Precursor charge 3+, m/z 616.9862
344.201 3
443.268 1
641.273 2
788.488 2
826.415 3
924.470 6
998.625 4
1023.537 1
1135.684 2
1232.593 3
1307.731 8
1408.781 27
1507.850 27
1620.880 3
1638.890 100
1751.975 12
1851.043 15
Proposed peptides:
#1 EVHK(hib)M(ox)VVDSAYEVIK, 0.35
Neutral mass: 1847.937 Da
Identified fragments: 826.415 [b6], 924.470 [y8], 1023.537 [y9]

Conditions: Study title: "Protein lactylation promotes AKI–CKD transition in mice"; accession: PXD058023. The specimen is from Mus musculus. The protease here was trypsin. The mass spectrometer used for acquisition was timsTOF Pro. The peak lists were processed by MaxQuant, which moves fragments of known charge to their 1+ m/z.